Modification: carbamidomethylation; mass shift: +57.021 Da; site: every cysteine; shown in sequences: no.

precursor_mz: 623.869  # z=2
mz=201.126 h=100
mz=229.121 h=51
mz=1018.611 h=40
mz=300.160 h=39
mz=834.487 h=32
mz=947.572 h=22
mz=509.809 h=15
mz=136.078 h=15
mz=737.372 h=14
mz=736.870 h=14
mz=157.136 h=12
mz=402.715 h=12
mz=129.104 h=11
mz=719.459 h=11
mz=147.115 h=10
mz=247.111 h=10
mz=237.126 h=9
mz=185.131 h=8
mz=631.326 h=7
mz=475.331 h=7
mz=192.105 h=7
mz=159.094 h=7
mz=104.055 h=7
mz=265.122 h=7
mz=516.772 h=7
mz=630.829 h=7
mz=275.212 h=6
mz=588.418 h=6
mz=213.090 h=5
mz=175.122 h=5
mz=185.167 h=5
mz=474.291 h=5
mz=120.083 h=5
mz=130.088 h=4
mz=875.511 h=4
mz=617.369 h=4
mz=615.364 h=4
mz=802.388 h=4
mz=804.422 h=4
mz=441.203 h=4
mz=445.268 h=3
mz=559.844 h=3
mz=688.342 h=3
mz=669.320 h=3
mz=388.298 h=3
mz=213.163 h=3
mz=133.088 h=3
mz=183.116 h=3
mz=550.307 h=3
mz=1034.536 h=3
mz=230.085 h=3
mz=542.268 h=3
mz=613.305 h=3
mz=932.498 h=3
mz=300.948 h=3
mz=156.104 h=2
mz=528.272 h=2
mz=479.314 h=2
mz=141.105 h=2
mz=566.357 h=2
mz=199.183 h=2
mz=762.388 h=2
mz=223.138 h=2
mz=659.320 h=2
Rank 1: DIALDMLSLKK - 99%
Elemental formula: C55H99N13O17S
Calculated mass: 1245.7003 Da
Explained intensity: 65%
Cleavages seen: 10 of 10
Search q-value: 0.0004
Precursor neutral mass: 1245.723 Da
Residues the ladder does not order: none
Assigned peaks:
- 104.055: imm M
- 129.104: y1-18
- 130.088: y1-17
- 147.115: y1
- 157.136: IA-28 internal
- 185.131: IA internal
- 201.126: a2
- 229.121: b2
- 275.212: y2
- 300.160: b3
- 388.298: y3
- 474.291: y8^2
- 475.331: y4
- 509.809: y9^2
- 528.272: b5
- 566.357: y10^2
- 588.418: y5
- 659.320: b6
- 719.459: y6
- 834.487: y7
- 947.572: y8
- 1018.611: y9

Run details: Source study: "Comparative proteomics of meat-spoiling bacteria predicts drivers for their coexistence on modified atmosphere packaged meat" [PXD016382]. Recorded for this sample: material: bacterial cells; medium: meat simulation medium; time: exponential growth phase. Proteins were subjected to digestion with trypsin. Fragmentation: HCD; instrument: Q Exactive HF-X.